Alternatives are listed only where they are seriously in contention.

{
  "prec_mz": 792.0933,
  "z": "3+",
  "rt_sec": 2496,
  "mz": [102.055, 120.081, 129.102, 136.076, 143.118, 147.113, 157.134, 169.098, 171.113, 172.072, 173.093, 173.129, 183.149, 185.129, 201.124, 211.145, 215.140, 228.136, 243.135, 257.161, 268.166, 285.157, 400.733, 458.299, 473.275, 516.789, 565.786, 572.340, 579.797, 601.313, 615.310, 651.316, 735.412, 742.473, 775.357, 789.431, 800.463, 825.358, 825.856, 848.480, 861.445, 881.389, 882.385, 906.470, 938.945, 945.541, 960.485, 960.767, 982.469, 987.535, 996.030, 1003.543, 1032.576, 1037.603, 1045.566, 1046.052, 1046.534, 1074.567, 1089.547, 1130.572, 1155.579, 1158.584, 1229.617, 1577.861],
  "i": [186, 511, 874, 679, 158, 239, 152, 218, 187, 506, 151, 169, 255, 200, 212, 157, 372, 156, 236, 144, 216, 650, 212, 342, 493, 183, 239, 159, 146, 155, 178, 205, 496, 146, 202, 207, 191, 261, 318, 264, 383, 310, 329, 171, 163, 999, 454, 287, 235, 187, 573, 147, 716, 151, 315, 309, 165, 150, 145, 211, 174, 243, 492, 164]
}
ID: GNLVAENVPLEAISPLYNPTIK and a sodium ion in place of a proton (+21.982 Da), position not fixed by the fragments
Estimated probability: 90%
Protein match: Methyl-coenzyme M reductase subunit beta (mcrB, Q6LWZ9)
Annotated peaks: {"147.113": "y1", "458.299": "y4", "572.340": "y5", "735.412": "y6", "848.480": "y7", "945.541": "y8", "473.275": "y8^2", "1032.576": "y9", "516.789": "y9^2", "1577.861": "y14", "789.431": "y14^2", "996.030": "y18^2", "1045.566": "y19^2", "172.072": "b2", "285.157": "b3", "1158.584": "b11", "1229.617": "b12", "129.102": "y1-H2O", "257.161": "a3", "143.118": "VA-CO internal", "157.134": "AI-CO internal", "171.113": "VA internal", "173.129": "IS-CO internal", "183.149": "PL-CO internal", "185.129": "AI internal", "201.124": "IS internal", "211.145": "PL internal", "215.140": "TI internal", "228.136": "NL internal", "102.055": "imm E", "136.076": "imm Y"}

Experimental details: Organisms in this study: Nitratidesulfovibrio vulgaris str. Hildenborough and Methanococcus maripaludis S2. Protein digestion was performed with trypsin. Acquisition details: instrument Orbitrap Exploris 480, fragmentation HCD.